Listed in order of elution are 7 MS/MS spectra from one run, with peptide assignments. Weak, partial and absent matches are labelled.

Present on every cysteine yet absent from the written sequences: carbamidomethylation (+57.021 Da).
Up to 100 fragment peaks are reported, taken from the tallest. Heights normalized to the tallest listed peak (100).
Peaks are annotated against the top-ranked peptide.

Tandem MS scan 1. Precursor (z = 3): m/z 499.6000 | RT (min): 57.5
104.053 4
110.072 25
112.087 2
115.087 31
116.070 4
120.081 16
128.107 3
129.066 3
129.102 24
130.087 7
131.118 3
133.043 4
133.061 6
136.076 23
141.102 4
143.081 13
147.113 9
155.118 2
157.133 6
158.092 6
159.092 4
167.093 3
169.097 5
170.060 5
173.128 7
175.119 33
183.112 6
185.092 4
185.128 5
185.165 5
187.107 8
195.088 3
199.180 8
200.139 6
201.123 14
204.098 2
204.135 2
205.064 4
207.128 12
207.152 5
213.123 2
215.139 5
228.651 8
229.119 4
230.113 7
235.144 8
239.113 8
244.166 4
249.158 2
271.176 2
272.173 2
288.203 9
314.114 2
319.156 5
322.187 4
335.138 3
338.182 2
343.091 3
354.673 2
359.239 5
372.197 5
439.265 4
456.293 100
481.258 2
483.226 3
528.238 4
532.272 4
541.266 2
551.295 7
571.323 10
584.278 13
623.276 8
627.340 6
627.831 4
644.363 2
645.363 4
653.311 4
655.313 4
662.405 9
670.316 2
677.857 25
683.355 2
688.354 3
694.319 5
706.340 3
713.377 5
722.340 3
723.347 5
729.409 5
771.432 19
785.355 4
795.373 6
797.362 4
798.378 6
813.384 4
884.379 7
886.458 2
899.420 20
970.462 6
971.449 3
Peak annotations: 175.119 -> y1+, 288.203 -> y2+, 359.239 -> y3+, 456.293 -> y4+, 228.651 -> y4++, 571.323 -> y5+, 771.432 -> y7+, 886.458 -> y8+, 627.340 -> y11++, 677.857 -> y12++, 713.377 -> y13++, 143.081 -> b2+, 813.384 -> b8+, 158.092 -> y1-NH3+, 271.176 -> y2-NH3+, 439.265 -> y4-NH3+, 354.673 -> b7-H2O++, 795.373 -> b8-H2O+, 115.087 -> a2+, 372.197 -> internal TNR, 112.087 -> imm(R-NH3)
ID: AATNRPN[Deamidated]SIDPALR, leaning, 80%; AATN[Deamidated]RPNSIDPALR, doubtful, 15%
The peaks do not settle the modification site.

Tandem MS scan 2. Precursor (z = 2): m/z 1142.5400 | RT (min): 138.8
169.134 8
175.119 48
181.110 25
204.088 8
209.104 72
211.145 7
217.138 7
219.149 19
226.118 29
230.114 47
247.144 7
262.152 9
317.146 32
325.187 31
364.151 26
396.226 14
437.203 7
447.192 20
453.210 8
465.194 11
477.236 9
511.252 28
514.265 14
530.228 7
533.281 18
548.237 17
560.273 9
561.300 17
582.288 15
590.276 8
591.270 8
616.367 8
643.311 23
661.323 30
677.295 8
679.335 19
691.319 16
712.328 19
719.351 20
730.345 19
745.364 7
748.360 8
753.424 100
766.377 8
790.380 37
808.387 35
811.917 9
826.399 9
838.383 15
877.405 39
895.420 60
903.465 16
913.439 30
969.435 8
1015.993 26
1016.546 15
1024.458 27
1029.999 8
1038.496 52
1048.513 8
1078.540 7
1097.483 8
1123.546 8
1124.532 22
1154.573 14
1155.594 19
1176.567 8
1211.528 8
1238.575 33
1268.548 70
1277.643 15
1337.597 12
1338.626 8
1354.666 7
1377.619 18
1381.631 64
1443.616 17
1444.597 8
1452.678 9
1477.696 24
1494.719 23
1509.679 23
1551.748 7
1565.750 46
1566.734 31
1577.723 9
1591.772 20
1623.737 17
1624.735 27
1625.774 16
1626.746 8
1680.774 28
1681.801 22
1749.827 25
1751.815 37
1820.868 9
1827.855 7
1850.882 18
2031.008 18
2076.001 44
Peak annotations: 175.119 -> y1+, 453.210 -> y3+, 590.276 -> y4+, 691.319 -> y5+, 838.383 -> y6+, 969.435 -> y7+, 1097.483 -> y8+, 1211.528 -> y9+, 1268.548 -> y10+, 1381.631 -> y11+, 1494.719 -> y12+, 1565.750 -> y13+, 1680.774 -> y14+, 1751.815 -> y15+, 1850.882 -> y16+, 2076.001 -> y18+, 1038.496 -> y18++, 209.104 -> b2+, 533.281 -> b5+, 719.351 -> b7+, 790.380 -> b8+, 903.465 -> b9+, 1016.546 -> b10+, 1477.696 -> y12-NH3+, 1029.999 -> y18-NH3++, 181.110 -> a2+, 325.187 -> internal PQV, 396.226 -> internal APQV, 511.252 -> internal PQVAD, 582.288 -> internal PQVADA
ID: HAPQVADAILGNQMFTHYDR, fairly confident, 90%

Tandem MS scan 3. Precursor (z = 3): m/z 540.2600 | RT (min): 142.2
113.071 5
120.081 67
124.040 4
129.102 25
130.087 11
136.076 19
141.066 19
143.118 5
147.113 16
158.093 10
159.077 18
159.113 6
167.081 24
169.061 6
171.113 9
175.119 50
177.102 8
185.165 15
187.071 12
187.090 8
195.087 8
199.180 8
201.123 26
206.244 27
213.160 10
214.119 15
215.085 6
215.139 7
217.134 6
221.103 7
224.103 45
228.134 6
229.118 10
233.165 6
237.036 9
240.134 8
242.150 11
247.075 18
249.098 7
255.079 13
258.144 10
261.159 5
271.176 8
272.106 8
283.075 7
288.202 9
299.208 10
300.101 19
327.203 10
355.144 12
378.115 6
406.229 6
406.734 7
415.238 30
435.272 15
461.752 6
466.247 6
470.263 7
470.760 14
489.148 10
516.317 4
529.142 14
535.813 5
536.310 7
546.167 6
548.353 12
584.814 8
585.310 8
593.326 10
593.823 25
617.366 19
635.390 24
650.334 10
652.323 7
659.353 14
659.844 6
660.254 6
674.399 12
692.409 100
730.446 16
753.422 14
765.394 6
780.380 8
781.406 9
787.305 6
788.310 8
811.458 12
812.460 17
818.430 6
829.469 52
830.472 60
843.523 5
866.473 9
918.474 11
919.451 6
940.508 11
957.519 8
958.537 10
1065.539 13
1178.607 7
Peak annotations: 175.119 -> y1+, 288.202 -> y2+, 435.272 -> y3+, 548.353 -> y4+, 635.390 -> y5+, 692.409 -> y6+, 829.469 -> y7+, 415.238 -> y7++, 957.519 -> y8+, 535.813 -> y9++, 593.326 -> y10++, 158.093 -> y1-NH3+, 271.176 -> y2-NH3+, 617.366 -> y5-H2O+, 674.399 -> y6-H2O+, 811.458 -> y7-H2O+, 406.229 -> y7-H2O++, 940.508 -> y8-NH3+, 470.263 -> y8-H2O++, 470.760 -> y8-NH3++, 584.814 -> y10-NH3++, 650.334 -> y11-NH3++, 240.134 -> internal GSL-H2O, 258.144 -> internal GSL, 378.115 -> internal MMD, 120.081 -> imm(F), 406.734 -> y7-H2O++ M+1
ID: [Acetyl]-EMMDLQHGSLFLR, confident, 99%

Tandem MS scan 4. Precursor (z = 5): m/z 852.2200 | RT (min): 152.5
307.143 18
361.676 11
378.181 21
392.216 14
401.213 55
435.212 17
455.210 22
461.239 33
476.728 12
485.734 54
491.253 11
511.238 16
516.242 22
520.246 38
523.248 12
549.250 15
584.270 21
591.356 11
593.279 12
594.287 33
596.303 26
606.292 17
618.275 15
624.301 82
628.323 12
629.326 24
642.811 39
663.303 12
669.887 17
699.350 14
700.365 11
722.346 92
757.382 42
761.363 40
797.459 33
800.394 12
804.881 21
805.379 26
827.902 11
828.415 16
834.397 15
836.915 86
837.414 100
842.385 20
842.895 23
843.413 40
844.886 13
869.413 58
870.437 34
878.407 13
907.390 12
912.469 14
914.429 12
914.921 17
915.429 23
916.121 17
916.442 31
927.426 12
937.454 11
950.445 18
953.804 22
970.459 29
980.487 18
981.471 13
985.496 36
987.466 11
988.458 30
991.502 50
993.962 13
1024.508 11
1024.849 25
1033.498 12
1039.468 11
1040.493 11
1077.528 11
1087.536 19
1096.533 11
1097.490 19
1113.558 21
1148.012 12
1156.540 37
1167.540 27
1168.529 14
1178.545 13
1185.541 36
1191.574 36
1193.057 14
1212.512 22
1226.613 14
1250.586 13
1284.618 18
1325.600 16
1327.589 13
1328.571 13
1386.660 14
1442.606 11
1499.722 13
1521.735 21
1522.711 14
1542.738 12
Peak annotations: 307.143 -> y2+, 378.181 -> y3+, 628.323 -> y5+, 699.350 -> y6+, 800.394 -> y7+, 937.454 -> y8+, 1097.490 -> y9+, 549.250 -> y9++, 1212.512 -> y10+, 1325.600 -> y11+, 663.303 -> y11++, 1521.735 -> y13+, 761.363 -> y13++, 804.881 -> y14++, 914.921 -> y16++, 950.445 -> y17++, 993.962 -> y18++, 1191.574 -> y22++, 916.442 -> y25+++, 1024.849 -> y28+++, 1096.533 -> y30+++, 523.248 -> b5+, 594.287 -> b6+, 722.346 -> b7+, 869.413 -> b8+, 970.459 -> b9+, 1185.541 -> b11+, 1284.618 -> b12+, 1039.468 -> b10-H2O+, 1167.540 -> b11-H2O+, 1168.529 -> b11-NH3+, 805.379 -> y14++ M+1, 915.429 -> y16++ M+1
ID: PPQEAAQFTSQVIILN[Deamidated]HPGQISAGYSPVIDCHTAHIACK, leaning, 65%; PPQEAAQFTSQVIILNHPGQISAGYSPVIDCHTAHIACK selected as M+1, doubtful, 30%
A deamidated peptide is hard to tell from a heavier isotope of the unmodified one.

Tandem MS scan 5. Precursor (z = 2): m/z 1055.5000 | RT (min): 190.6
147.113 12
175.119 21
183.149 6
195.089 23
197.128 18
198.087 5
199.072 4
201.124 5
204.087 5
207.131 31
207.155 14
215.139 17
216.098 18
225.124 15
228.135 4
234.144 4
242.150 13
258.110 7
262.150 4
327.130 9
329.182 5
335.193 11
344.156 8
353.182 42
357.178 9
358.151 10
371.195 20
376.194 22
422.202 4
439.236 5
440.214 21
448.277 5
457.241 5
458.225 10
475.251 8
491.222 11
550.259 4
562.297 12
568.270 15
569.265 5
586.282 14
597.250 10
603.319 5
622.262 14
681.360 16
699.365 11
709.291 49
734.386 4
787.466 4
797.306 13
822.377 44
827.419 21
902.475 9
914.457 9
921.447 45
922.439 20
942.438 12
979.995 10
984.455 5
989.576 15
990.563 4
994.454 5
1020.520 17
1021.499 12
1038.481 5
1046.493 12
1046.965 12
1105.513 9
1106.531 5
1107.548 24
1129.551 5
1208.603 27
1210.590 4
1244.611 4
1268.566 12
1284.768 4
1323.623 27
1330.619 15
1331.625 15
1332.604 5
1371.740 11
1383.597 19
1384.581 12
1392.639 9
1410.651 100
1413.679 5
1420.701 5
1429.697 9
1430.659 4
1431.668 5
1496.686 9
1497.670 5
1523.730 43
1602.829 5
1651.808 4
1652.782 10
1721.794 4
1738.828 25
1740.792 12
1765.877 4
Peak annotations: 175.119 -> y1+, 262.150 -> y2+, 376.194 -> y3+, 491.222 -> y4+, 622.262 -> y5+, 709.291 -> y6+, 822.377 -> y7+, 921.447 -> y8+, 1020.520 -> y9+, 1107.548 -> y10+, 1208.603 -> y11+, 1323.623 -> y12+, 1410.651 -> y13+, 1523.730 -> y14+, 1651.808 -> y15+, 1738.828 -> y16+, 371.195 -> b3+, 458.225 -> b4+, 586.282 -> b5+, 699.365 -> b6+, 1392.639 -> y13-H2O+, 1721.794 -> y16-NH3+, 225.124 -> b2-H2O+, 353.182 -> b3-H2O+, 440.214 -> b4-H2O+, 568.270 -> b5-H2O+, 569.265 -> b5-NH3+, 681.360 -> b6-H2O+, 984.455 -> b9-H2O+, 215.139 -> a2+, 1046.493 -> precursor-NH3++, 198.087 -> internal QS-H2O, 201.124 -> internal IS, 216.098 -> internal QS, 242.150 -> internal LQ, 329.182 -> internal LQS, 344.156 -> internal QSQ, 457.241 -> internal LQSQ
ID: ELQSQISDTSVVLSMDNSR selected as M+1, fairly confident, 90%

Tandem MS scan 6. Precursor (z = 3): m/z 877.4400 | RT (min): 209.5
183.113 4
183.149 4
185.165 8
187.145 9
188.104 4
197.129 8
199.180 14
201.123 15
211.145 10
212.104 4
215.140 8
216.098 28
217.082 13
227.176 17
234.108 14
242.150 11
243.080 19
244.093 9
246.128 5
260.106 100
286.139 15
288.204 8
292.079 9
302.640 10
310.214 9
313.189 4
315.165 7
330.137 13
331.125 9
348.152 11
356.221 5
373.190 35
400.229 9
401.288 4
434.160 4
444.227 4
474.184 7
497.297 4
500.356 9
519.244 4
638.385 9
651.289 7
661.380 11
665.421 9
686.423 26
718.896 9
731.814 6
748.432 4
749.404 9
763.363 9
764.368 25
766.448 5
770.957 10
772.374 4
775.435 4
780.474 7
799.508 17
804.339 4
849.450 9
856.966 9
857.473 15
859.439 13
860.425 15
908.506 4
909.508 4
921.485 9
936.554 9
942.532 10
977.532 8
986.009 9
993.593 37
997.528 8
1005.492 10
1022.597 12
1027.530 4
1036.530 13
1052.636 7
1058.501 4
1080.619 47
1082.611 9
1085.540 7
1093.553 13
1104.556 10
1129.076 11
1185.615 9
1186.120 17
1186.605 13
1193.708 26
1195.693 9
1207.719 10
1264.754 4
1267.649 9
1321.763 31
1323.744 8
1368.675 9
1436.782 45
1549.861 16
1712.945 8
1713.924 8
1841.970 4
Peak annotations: 288.204 -> y2+, 401.288 -> y3+, 500.356 -> y4+, 686.423 -> y6+, 799.508 -> y7+, 936.554 -> y8+, 993.593 -> y9+, 497.297 -> y9++, 1080.619 -> y10+, 1193.708 -> y11+, 1264.754 -> y12+, 1321.763 -> y13+, 661.380 -> y13++, 1436.782 -> y14+, 718.896 -> y14++, 1549.861 -> y15+, 775.435 -> y15++, 1712.945 -> y16+, 856.966 -> y16++, 1841.970 -> y17+, 921.485 -> y17++, 986.009 -> y18++, 1036.530 -> y19++, 1093.553 -> y20++, 1129.076 -> y21++, 1185.615 -> y22++, 260.106 -> b2+, 373.190 -> b3+, 444.227 -> b4+, 766.448 -> y15-H2O++, 1027.530 -> y19-H2O++, 243.080 -> b2-NH3+, 183.113 -> internal LS-H2O, 188.104 -> internal NT-CO, 199.180 -> internal LI-CO, 201.123 -> internal LS, 216.098 -> internal NT, 227.176 -> internal LI, 242.150 -> internal QL, 244.093 -> internal DGA, 286.139 -> internal IDG, 313.189 -> internal QLA, 474.184 -> internal NTEE, 857.473 -> y16++ M+1, 1186.120 -> y22++ M+1
ID: MQLANTEEYIDGALSGHLGEVLIR selected as M+1, fairly confident, 90%

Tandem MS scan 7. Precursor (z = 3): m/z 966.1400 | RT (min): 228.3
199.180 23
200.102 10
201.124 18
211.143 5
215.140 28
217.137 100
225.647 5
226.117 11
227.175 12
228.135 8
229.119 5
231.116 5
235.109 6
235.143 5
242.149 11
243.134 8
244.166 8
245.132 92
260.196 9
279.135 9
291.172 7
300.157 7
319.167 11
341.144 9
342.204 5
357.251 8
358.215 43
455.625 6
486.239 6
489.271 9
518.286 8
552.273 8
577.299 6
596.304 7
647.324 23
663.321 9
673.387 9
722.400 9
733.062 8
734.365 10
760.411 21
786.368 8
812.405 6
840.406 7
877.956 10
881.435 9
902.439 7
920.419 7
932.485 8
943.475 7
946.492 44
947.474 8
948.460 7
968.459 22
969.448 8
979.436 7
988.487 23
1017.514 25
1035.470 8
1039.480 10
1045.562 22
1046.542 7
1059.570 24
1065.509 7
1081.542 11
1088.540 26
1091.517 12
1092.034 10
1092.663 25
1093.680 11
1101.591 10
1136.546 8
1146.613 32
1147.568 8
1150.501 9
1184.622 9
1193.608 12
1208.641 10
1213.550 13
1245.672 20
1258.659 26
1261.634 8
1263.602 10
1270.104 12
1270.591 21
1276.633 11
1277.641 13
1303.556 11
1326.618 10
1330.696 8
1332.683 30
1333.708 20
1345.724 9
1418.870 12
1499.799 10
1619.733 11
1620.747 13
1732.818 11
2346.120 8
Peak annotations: 260.196 -> y2+, 518.286 -> y4+, 647.324 -> y5+, 760.411 -> y6+, 946.492 -> y7+, 1045.562 -> y8+, 1276.633 -> y10+, 1619.733 -> y13+, 1732.818 -> y14+, 1091.517 -> y18++, 1213.550 -> y20++, 1270.104 -> y21++, 245.132 -> b2+, 358.215 -> b3+, 1277.641 -> b11+, 1147.568 -> b10-NH3+, 217.137 -> a2+, 300.157 -> internal LDA, 342.204 -> internal LLD, 1620.747 -> y13+ M+1
ID: MLLLDEPTNHLDLDACVWLEEELK, confident, 99%

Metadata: Organism(s): Homo sapiens. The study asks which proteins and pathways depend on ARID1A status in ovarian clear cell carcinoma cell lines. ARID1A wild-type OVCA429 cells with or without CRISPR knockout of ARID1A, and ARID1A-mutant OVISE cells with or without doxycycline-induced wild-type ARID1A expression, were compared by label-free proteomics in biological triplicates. Sample details: strain: OVISE; material: cultured cells; genotype: ARID1A mutant with tet-inducible wild-type ARID1A; treatment: doxycycline (ARID1A induction); dose: 1 µg/ml; time: 96 h; medium: RPMI 1640 with 10% fetal calf serum. Spectra were acquired by HCD fragmentation.